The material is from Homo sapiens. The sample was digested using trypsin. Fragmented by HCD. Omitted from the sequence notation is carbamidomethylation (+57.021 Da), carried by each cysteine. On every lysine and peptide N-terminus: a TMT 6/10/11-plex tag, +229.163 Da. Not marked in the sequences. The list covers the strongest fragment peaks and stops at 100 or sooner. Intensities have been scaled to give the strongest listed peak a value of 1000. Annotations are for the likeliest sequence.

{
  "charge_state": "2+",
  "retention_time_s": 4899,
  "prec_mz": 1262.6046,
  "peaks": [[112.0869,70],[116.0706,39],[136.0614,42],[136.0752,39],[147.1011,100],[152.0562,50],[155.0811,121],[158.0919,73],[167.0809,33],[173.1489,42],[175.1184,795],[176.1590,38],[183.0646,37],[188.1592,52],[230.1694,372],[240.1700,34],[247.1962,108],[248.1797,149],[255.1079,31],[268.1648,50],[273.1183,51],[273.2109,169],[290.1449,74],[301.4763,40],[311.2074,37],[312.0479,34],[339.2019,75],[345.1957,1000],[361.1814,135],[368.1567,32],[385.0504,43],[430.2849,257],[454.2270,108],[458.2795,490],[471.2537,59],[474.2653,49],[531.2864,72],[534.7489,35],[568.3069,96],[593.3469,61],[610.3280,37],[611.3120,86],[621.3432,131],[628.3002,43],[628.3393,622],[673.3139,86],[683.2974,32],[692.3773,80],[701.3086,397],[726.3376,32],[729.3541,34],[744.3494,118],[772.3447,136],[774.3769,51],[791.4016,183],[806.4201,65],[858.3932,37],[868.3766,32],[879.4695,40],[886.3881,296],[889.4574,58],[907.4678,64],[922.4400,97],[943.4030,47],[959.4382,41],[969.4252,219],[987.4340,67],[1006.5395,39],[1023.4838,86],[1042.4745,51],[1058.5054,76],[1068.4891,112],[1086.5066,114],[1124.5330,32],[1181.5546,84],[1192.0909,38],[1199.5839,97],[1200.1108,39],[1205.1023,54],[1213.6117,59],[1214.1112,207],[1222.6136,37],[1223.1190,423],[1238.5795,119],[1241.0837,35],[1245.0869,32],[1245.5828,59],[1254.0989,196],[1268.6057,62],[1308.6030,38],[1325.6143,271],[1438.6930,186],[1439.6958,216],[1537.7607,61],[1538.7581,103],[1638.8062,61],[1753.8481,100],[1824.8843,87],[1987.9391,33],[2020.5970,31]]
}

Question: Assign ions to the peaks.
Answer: y1 at 175.1184 | y2 at 290.1449 | y3 at 361.1814 | y4 at 474.2653 | y5 at 531.2864 | y6 at 628.3393 | y7 at 791.4016 | y8 at 922.4400 | y9 at 1023.4838 | y10 at 1124.5330 | y11 at 1181.5546 | y12 at 1238.5795 | y13 at 1325.6143 | y14 at 1438.6930 | y15 at 1537.7607 | y16 at 1638.8062 | b1 at 345.1957 | b2 at 458.2795 | b3 at 701.3086 | b4 at 772.3447 | b5 at 886.3881 | b6 at 987.4340 | b7 at 1086.5066 | b8 at 1199.5839 | y1-NH3 at 158.0919 | y2-NH3 at 273.1183 | y6-H2O at 610.3280 | y6-NH3 at 611.3120 | y7-NH3 at 774.3769 | b3-H2O at 683.2974 | b5-H2O at 868.3766 | b6-H2O at 969.4252 | b7-H2O at 1068.4891 | b9-H2O at 1268.6057 | a2 at 430.2849 | a3 at 673.3139 | a4 at 744.3494 | a5 at 858.3932 | a6 at 959.4382 | a7 at 1058.5054 | parent-H3PO4 2+ at 1213.6117 | int PG at 155.0811 | int PGI at 268.1648 | int PGIA at 339.2019 | int PGIAD at 454.2270 | immonium R-NH3 at 112.0869 | immonium Y at 136.0752 | whole tag at 230.1694 | y14 iso1 at 1439.6958 | y15 iso1 at 1538.7581

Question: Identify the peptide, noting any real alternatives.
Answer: DLY[Phospho]ANTVLSGGTTMYPGIADR
ID confidence: 99%

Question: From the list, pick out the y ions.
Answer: y1, y2, y3, y4, y5, y6, y7, y8, y9, y10, y11, y12, y13, y14, y15 and y16.

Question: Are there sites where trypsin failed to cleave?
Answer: No missed cleavages.

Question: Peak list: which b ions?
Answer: b1, b2, b3, b4, b5, b6, b7 and b8.